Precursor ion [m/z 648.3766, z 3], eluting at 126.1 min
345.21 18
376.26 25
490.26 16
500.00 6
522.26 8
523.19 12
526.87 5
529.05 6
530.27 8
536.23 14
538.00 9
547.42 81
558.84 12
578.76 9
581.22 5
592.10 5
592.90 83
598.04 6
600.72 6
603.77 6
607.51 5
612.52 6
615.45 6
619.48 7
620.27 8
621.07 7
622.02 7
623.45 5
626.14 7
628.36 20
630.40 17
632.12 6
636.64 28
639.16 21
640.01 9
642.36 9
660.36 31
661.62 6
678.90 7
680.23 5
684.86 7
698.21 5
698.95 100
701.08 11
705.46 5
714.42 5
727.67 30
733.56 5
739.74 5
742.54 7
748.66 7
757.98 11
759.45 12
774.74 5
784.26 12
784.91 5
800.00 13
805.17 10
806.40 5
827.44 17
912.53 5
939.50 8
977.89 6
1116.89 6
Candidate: (tmt)-DPHTFPFLVLGNK(tmt)
Assignment confidence: 99%
Modified residues: a TMT 6/10/11-plex tag on the N-terminus and a TMT 6/10/11-plex tag on K13
Formula: C87[13C]8H145N19[15N]2O22
Calculated monoisotopic mass: 1942.1082 Da
Precursor mass error: -0.1 ppm
Bonds covered: 8 of 12
Source protein: Rab7/RabGfamily small GTPase (PAPYR_11314, A0ABQ8U9P7)
Species: Paratrimastix pyriformis
Residues the ladder does not order: P2-F5, P6-F7
Annotated peaks: b10^2 at 698.95, b8^2 at 592.90, y3 at 547.42, y4 at 660.36, b11^2 at 727.67, y1 at 376.26, b1 at 345.21, b5 at 827.44, y2 at 490.26, b7^2 at 536.23, y12^2 at 800.00, y8^2 at 558.84, b12^2 at 784.26, y5 at 759.45, y3-NH3 at 530.27

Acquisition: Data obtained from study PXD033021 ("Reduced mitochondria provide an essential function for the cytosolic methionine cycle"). Source species: Paratrimastix pyriformis. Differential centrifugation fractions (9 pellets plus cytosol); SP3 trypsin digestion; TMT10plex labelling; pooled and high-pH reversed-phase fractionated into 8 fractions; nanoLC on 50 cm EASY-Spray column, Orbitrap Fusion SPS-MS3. Experimental condition: material: cells; tmt channels: differential centrifugation subcellular fractions (LOPIT). Protein digestion was performed with trypsin. Setup: Orbitrap Fusion, CID. Fragment tolerance: 0.5 m/z.